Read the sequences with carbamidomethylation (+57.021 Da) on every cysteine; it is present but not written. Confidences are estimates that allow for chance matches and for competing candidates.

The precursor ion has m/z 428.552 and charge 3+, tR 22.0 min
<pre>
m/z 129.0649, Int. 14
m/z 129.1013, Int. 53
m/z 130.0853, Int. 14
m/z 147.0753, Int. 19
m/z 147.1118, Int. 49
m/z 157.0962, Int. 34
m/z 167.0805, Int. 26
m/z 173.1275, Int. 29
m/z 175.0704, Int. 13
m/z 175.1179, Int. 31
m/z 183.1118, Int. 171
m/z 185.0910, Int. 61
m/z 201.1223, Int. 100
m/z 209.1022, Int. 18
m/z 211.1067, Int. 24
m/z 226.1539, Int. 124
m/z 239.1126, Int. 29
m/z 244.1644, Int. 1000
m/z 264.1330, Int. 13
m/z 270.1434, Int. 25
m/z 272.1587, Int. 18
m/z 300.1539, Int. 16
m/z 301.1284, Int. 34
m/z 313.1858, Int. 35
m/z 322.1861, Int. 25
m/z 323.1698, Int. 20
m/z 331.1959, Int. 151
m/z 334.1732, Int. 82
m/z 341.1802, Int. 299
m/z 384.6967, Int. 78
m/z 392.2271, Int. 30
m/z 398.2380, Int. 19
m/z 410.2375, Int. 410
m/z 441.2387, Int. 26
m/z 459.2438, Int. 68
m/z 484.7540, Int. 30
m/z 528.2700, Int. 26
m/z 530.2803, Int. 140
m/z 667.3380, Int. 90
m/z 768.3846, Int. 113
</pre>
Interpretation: EVSSITHAHFR
Probability: 99%
Modified residues: none; Calculated mass: 1282.6418 Da; Matched intensity: 23%; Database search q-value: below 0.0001; Protein match: ADP-ribosylation/Crystallin J1 (Fjoh_0746, A5FLZ2); Order taken from the database: E1-V2
Marked peaks: 175.1179 [y1], 201.1223 [a2], 211.1067 [b2-H2O], 322.1861 [y2], 334.1732 [y5^2], 384.6967 [y6^2], 441.2387 [y7^2], 459.2438 [y3], 484.7540 [y8^2], 528.2700 [y9^2], 530.2803 [y4], 667.3380 [y5], 768.3846 [y6]

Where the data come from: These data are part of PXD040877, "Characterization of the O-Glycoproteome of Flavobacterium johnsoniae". organism=Flavobacterium johnsoniae UW101. The protease here was trypsin. Tandem mass spectra were obtained on Orbitrap Fusion Lumos.